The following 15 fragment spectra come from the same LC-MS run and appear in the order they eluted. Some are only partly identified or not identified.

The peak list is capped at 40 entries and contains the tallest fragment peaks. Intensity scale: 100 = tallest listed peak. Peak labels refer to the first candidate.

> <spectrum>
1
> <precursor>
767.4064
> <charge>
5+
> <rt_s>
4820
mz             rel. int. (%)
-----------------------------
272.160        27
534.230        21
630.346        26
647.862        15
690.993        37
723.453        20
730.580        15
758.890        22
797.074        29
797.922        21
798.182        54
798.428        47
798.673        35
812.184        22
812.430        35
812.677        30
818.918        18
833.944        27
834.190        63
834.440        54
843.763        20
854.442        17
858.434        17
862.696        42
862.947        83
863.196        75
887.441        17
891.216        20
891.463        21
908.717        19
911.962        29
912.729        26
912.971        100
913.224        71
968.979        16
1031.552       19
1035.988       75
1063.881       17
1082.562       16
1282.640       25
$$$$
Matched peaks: y6 = 630.346, y16++ = 818.918, y17++ +H = 887.441, y18++ +Y = 968.979, y30+++ = 1082.562, b3 +ALS = 272.160
Top hit: ALSLDSGPPLIKDHPQLIYHNGGDEHGIVKPSGELK selected as M+1
Certainty: tentative, 60%

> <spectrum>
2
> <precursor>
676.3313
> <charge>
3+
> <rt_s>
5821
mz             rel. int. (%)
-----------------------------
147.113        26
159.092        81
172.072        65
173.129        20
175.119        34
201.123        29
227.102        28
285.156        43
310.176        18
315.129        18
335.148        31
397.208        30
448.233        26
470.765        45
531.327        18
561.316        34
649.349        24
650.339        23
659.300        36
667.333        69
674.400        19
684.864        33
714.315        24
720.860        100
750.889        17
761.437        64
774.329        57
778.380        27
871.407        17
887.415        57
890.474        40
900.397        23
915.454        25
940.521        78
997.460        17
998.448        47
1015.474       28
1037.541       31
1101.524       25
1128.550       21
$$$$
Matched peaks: y1 +K = 147.113, y6 = 650.339, y8 +HQ = 915.454, y9 +W = 1101.524, y12++ +PEI = 720.860, y14++ +WD = 871.407, b2 +NG = 172.072, b3 +I = 285.156, immonium W = 159.092
Top hit: NGIWDPEIWHQSSLSEK selected as M+1
Certainty: confident, 99%

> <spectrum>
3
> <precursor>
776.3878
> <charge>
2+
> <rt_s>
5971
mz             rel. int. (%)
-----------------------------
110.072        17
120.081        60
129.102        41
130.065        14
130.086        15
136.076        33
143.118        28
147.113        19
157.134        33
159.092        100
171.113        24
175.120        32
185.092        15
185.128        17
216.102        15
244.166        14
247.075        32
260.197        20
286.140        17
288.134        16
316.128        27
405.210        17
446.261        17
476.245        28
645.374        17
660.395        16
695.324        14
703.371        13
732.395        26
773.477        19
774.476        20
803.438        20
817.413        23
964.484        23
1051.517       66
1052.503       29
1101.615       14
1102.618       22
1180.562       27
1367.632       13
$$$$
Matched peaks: y1 +R = 175.120, y3 +TE = 405.210, y4 +A = 476.245, y6 +NI = 703.371, y7 +N = 817.413, y8 +F = 964.484, y9 +S = 1051.517, y10 +E = 1180.562, b2 +AI = 185.128, a2 = 157.134, internal-WE-CO = 288.134, internal-WE = 316.128, immonium F = 120.081, immonium W = 159.092
Top hit: AIWESFNNIATER selected as M+1
Certainty: confident, 99%

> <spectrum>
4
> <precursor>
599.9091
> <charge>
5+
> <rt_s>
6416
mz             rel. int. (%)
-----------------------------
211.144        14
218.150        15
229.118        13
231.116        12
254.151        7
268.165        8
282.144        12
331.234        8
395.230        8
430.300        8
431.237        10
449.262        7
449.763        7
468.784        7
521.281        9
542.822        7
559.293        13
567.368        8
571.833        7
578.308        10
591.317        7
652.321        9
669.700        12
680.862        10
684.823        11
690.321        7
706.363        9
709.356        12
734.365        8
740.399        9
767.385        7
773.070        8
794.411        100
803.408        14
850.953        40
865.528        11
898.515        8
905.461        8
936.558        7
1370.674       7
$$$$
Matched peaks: y4 = 431.237, y6 +GA = 559.293, y7 +F = 706.363, y10 +GAA = 905.461, b5 = 521.281, b6 +M = 652.321
Top hit: NHGVIMPDANKENTINQLVGAAFGAAGQR selected as M+2
Certainty: tentative, 55%

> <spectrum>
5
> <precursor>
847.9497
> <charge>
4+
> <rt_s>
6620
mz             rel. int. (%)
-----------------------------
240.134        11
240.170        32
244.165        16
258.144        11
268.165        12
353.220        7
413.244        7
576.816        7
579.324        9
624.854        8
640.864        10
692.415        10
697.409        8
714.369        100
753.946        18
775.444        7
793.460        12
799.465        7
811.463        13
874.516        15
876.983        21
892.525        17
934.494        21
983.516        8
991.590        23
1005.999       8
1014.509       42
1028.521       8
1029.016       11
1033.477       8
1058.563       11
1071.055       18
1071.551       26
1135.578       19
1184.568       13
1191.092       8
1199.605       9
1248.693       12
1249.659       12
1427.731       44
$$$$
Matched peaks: y6++ = 413.244, y9++ +TPE = 576.816, y10++ +K = 640.864, y11++ +L = 697.409, y12++ +L = 753.946, y13++ +D = 811.463, y14++ +M = 876.983, y15++ +D = 934.494, y16++ +C(cam) = 1014.509, y17++ +L = 1071.055, y17+++ = 714.369, y18++ +E = 1135.578, y19++ +Q = 1199.605, b2 +(cam)-VT = 258.144, b5 +LAH = 579.324, b6 +L = 692.415, b7 +T = 793.460, b8 +V = 892.525, b9 +V = 991.590, b11 +QE = 1248.693, b11++ = 624.854, y16-NH3++ = 1005.999, y19-NH3++ = 1191.092, b2-H2O = 240.134, b3-H2O = 353.220, b7-H2O = 775.444, b8-H2O = 874.516, y17++ M+1 = 1071.551
Top hit: (cam)-VTLAHLTVVQELC(cam)DMDLLKTPEHFPIRR
Certainty: leaning, 75%

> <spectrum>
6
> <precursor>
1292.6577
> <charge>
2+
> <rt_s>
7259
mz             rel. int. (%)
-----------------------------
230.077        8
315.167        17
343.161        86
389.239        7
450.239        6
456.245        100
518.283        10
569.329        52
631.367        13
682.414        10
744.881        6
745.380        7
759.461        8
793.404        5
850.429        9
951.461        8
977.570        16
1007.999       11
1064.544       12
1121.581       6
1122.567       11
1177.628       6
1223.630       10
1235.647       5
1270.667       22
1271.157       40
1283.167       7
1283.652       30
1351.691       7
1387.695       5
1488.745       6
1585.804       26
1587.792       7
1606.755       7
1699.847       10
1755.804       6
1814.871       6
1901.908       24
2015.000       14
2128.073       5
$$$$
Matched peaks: y3 +EIK = 389.239, y4 +E = 518.283, y5 +L = 631.367, y6 +K = 759.461, y8 +AF = 977.570, y10 +MD = 1223.630, y11 +Q = 1351.691, y12 +H = 1488.745, y12++ = 744.881, precursor-H2O++ = 1283.652, y12++ M+1 = 745.380
Top hit: ADLLIIS(fo)DNP(ox)HQMDAFKLEEIK
Certainty: tentative, 40%

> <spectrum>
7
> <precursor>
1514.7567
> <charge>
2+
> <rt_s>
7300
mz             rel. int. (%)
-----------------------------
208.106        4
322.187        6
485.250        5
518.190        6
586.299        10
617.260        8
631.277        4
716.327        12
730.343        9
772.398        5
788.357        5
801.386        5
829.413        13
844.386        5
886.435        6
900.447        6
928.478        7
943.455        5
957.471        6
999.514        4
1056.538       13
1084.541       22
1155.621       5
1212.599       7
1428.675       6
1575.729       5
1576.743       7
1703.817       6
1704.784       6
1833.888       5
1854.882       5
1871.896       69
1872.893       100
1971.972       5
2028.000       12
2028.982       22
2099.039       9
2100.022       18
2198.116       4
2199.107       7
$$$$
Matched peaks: y2 +FR = 322.187, y3 +Y = 485.250, y4 +T = 586.299, y6 +SV = 772.398, y7 +N = 886.435, y9 +PT = 1084.541, y10 +Q = 1212.599, y12 +SE = 1428.675, y13 +F = 1575.729, y14 +Q = 1703.817, y16 +PA = 1871.896, y18 +GV = 2028.000, y19 +A = 2099.039, b6 = 716.327, b7 +I = 829.413, b8 +V = 928.478, b9 +A = 999.514, b10 +G = 1056.538, b11 +V = 1155.621, y16-NH3 = 1854.882, internal-LDEC(cam) = 518.190, y13 M+1 = 1576.743, y16 M+1 = 1872.893
Top hit: VVLDEC(cam)IVAGVPAQFSEQPTNSVTYFR selected as M+2
Certainty: fairly confident, 95%

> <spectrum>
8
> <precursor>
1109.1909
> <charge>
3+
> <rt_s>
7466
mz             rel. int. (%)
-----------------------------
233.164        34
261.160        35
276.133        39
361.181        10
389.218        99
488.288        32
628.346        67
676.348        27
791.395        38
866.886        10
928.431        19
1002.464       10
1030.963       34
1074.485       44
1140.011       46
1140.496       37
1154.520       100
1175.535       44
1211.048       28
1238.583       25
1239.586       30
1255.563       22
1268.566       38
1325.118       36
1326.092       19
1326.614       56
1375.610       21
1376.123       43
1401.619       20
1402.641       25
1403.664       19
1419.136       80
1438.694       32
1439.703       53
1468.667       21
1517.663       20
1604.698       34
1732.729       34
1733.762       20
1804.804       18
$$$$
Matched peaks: y5 = 676.348, y7 +HD = 928.431, y9 +PE = 1154.520, y10 +T = 1255.563, y11 +F = 1402.641, y12 +D = 1517.663, y13 +S = 1604.698, y15 +GA = 1732.729, y15++ = 866.886, y18++ +SLA = 1002.464, y19++ +G = 1030.963, y20++ +S = 1074.485, y21++ +M = 1140.011, y22++ +A = 1175.535, y23++ +A = 1211.048, y24++ +D = 1268.566, y26++ +TL = 1375.610, y27++ +S = 1419.136, y28++ +V = 1468.667, b2 +LF = 261.160, b3 +Q = 389.218, b4 +V = 488.288, b26++ = 1325.118, a2 = 233.164, internal-FQ = 276.133, y26++ M+1 = 1376.123
Top hit: LFQVSTLDAAMSGSLAGASDFTPEHDMQEIR selected as M+1
Certainty: confident, 99%

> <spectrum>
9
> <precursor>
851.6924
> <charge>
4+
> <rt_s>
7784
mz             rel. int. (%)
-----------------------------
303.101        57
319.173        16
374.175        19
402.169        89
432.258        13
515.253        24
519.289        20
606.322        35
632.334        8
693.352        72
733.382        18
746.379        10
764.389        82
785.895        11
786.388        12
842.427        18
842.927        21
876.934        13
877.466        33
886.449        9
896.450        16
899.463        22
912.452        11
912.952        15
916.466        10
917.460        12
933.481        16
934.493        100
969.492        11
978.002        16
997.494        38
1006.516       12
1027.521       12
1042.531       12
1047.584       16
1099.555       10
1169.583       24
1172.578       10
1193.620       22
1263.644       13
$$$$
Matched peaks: no assignments
Top hit: no confident match

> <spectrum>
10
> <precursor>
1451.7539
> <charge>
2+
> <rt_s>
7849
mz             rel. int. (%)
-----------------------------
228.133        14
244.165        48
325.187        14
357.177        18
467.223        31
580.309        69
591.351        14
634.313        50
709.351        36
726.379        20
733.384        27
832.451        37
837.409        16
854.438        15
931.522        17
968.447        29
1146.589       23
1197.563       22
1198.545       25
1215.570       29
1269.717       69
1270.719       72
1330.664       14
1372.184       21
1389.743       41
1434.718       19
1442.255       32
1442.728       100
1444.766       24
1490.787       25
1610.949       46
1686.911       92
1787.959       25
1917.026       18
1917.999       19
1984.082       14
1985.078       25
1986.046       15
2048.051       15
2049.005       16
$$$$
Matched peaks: y2 +PK = 244.165, y5 +FSI = 591.351, y12 = 1389.743, y13 +T = 1490.787, y15 +PV = 1686.911, y16 +T = 1787.959, y17 +E = 1917.026, y18 +M = 2048.051, b7 = 726.379, b8 +Q = 854.438, b11 +MET = 1215.570, b5-NH3 = 467.223, b6-NH3 = 580.309, b7-NH3 = 709.351, b8-NH3 = 837.409, b9-NH3 = 968.447, b11-H2O = 1197.563, b11-NH3 = 1198.545, precursor-H2O++ = 1442.255, precursor-NH3++ = 1442.728, internal-LN = 228.133, internal-NLE = 357.177
Top hit: QGALNLEQMETPVTPEAMKELFSIPK selected as M+1
Certainty: fairly confident, 90%

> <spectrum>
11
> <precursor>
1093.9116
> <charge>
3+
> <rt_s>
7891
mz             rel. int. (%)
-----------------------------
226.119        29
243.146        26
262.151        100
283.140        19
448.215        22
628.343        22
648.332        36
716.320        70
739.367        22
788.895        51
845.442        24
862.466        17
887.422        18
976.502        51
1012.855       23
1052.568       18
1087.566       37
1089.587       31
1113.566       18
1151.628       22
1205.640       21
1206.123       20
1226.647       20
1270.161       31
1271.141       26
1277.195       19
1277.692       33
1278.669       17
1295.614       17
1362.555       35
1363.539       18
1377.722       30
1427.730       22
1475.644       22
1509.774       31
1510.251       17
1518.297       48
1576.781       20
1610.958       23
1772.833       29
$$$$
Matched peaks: y2 +SR = 262.151, y4 +AD = 448.215, y6 +SI = 648.332, y8 +TL = 862.466, y9 +N = 976.502, y10 +I = 1089.587, y11 +H = 1226.647, y13 +NS = 1427.730, y16 +SEE = 1772.833, y20++ = 1113.566, y22++ +AL = 1205.640, y23++ +E = 1270.161, y28++ = 1518.297, b2 +KN = 243.146, b10 = 1052.568, b11 +V = 1151.628, y8-NH3 = 845.442, y28-NH3++ = 1509.774, b2-NH3 = 226.119, precursor-NH3+++ = 1087.566, internal-PNA = 283.140
Top hit: KNPNATLEALVQLISEENSHINTLSIADSR selected as M+2
Certainty: fairly confident, 90%

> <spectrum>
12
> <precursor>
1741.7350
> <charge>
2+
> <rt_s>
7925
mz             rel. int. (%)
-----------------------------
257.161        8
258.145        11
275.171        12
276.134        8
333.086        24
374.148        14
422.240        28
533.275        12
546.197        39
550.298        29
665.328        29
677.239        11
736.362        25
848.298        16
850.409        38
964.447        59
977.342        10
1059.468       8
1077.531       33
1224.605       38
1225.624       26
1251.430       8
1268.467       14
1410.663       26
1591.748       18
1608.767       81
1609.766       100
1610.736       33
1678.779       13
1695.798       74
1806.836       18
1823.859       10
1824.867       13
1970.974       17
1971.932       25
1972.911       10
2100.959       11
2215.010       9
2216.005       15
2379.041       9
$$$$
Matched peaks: y2 +QK = 275.171, y3 +F = 422.240, y4 +Q = 550.298, y5 +D = 665.328, y6 +A = 736.362, y7 +N = 850.409, y8 +N = 964.447, y9 +L = 1077.531, y10 +F = 1224.605, y12 +GE = 1410.663, y14 +PT = 1608.767, y15 +S = 1695.798, y16 +Q = 1823.859, y19 +DEF = 2215.010, b3 +(carb)-GLC(cam) = 374.148, b5 +GD = 546.197, b6 +M = 677.239, b8 +NG = 848.298, b9 +E = 977.342, b11 +QY = 1268.467, y2-H2O = 257.161, y2-NH3 = 258.145, y4-NH3 = 533.275, y14-NH3 = 1591.748, y15-NH3 = 1678.779, y16-NH3 = 1806.836, b11-NH3 = 1251.430, internal-FQ = 276.134, internal-C(cam)GD = 333.086, y14 M+1 = 1609.766, y16 M+1 = 1824.867, y19 M+1 = 2216.005
Top hit: (carb)-GLC(cam)GDMNGEQYDEFQSPTGEFLNNADQFQK
Certainty: fairly confident, 90%

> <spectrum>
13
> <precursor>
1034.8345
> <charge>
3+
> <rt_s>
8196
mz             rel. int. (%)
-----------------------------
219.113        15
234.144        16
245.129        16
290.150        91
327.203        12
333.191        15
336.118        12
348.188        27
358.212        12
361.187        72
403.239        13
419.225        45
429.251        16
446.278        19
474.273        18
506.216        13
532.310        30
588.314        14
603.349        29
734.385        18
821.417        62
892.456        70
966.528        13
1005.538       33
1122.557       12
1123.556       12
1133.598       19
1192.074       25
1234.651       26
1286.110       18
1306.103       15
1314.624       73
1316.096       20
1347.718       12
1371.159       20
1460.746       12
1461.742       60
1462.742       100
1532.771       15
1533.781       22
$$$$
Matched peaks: y2 +SK = 234.144, y3 +N = 348.188, y4 +A = 419.225, y5 +L = 532.310, y6 +A = 603.349, y7 +M = 734.385, y8 +S = 821.417, y9 +A = 892.456, y10 +L = 1005.538, y11 +Q = 1133.598, y12 +T = 1234.651, y13 +L = 1347.718, y23++ = 1192.074, y25++ +GM = 1286.110, y26++ +G = 1314.624, y27++ +L = 1371.159, b3 +AAF = 290.150, b4 +A = 361.187, b5 +L = 474.273, b7 +GG = 588.314, y26-NH3++ = 1306.103, a4 = 333.191, a5 = 446.278, internal-AF = 219.113
Top hit: AAFALGGMGSGFADDKEELTQLASMALANSK selected as M+1
Certainty: confident, 99%

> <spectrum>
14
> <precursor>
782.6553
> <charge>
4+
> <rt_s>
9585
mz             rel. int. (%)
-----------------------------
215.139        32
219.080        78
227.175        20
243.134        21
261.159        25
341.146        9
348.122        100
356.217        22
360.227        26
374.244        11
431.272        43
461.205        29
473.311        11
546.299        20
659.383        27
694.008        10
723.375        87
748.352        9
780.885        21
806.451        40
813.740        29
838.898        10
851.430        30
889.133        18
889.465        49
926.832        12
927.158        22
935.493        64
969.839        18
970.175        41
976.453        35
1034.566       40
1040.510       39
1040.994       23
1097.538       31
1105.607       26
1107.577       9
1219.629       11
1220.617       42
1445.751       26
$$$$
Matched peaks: y3 +KQR = 431.272, y4 +D = 546.299, y5 +L = 659.383, y6 +F = 806.451, y7 +E = 935.493, y8 +V = 1034.566, y9 +A = 1105.607, y10 +N = 1219.629, y12 +PE = 1445.751, y12++ = 723.375, y13++ +D = 780.885, y16++ +EFD = 976.453, y17++ +K = 1040.510, y17+++ = 694.008, y20+++ +FVI = 813.740, y21+++ +L = 851.430, y22+++ +I = 889.133, y23+++ +I = 926.832, y24+++ +E = 969.839, b2 +SM = 219.080, b3 +E = 348.122, b4 +I = 461.205, b15++ = 889.465, internal-EI-CO = 215.139, internal-II = 227.175, internal-EI = 243.134, internal-LF = 261.159, internal-PEN = 341.146, internal-EII = 356.217, internal-LFV = 360.227, internal-ILF = 374.244, internal-ILFV = 473.311, y23+++ M+1 = 927.158, y24+++ M+1 = 970.175
Top hit: SMEIILFVIKEFDDPENAVEFLDKQR selected as M+2
Certainty: confident, 99%

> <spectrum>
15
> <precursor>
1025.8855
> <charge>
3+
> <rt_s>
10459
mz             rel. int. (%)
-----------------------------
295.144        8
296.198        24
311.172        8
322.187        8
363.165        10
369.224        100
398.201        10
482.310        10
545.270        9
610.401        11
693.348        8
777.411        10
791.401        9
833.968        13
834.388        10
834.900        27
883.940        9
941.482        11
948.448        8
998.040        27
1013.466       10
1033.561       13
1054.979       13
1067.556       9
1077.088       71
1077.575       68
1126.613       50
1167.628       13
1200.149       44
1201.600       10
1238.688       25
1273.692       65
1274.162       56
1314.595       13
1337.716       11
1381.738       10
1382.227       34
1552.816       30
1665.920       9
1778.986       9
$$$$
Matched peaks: y3 +PPR = 369.224, y4 +L = 482.310, y5 +K = 610.401, y10 = 1167.628, y11 +A = 1238.688, y14 +SNL = 1552.816, y15 +I = 1665.920, y16 +L = 1778.986, y18++ +SE = 998.040, y19++ +A = 1033.561, y20++ +S = 1077.088, y21++ +V = 1126.613, y22++ +F = 1200.149, y23++ +F = 1273.692, y24++ +Q = 1337.716, b3-H2O = 296.198, internal-FF = 295.144, internal-SQF = 363.165
Top hit: ISLSQFFVSASELISNLAEEEGIKLPPR selected as M+1
Certainty: confident, 99%

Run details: Sample: Nematostella vectensis. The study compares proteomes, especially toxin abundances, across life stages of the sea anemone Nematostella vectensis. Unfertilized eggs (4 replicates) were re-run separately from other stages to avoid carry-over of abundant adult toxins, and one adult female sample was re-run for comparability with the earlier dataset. Cleavage enzyme: trypsin. Spectra were recorded on Q Exactive using HCD fragmentation.